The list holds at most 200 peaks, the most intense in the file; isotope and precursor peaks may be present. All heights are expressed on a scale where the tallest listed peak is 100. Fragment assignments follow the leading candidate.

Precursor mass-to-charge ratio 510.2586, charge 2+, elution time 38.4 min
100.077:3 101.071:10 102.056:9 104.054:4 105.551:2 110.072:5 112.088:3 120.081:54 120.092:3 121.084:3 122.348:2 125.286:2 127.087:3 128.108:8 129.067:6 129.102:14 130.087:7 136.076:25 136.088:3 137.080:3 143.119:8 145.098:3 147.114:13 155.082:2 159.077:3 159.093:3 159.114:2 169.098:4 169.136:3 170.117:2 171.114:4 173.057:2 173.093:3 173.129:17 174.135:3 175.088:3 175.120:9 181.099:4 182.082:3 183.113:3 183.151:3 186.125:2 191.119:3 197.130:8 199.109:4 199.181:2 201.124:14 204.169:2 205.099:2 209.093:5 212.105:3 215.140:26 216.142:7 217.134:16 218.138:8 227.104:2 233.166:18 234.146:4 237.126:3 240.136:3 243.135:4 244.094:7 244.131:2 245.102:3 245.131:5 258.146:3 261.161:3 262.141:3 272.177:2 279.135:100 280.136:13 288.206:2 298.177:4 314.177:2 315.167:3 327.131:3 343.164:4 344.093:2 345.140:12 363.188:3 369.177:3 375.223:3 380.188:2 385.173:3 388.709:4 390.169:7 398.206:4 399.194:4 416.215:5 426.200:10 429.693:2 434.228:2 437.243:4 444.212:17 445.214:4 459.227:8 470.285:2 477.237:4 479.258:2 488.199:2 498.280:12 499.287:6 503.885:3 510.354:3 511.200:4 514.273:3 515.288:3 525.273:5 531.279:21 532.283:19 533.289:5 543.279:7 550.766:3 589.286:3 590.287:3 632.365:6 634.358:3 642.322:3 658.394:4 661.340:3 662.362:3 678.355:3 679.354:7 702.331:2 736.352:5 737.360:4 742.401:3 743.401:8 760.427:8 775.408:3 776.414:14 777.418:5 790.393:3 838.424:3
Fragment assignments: 182.082 (y1) | 279.135 (y2) | 477.237 (y4) | 201.124 (b2) | 258.146 (b3) | 444.212 (b5) | 543.279 (b6) | 459.227 (y4-H2O) | 183.113 (b2-H2O) | 240.136 (b3-H2O) | 426.200 (b5-H2O) | 525.273 (b6-H2O) | 173.129 (a2) | 416.215 (a5) | 515.288 (a6) | 244.094 (internal GAD) | 298.177 (internal VPT) | 343.164 (internal GADV) | 345.140 (internal TGAD) | 136.076 (immonium Y) | 137.080 (immonium Y+i) | 174.135 (a2+i) | 280.136 (y2+i) | 445.214 (b5+i)
Hits:
1) VTGADVPTPY [99%]
Modifications: none
Elemental formula: C46H70N10O16
Explained intensity: 32%
Measured neutral mass: 1018.503 Da
Order not shown by the fragments: V1-T2, A4-D5, P7-T8

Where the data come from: Sampled organism(s): Saccharomyces cerevisiae. The sample: material: mitochondria; genotype: wild type; method: Orbitrap Exploris 480, DDA positive mode. Enzyme used for proteolysis: trypsin. The spectra were recorded with HCD fragmentation.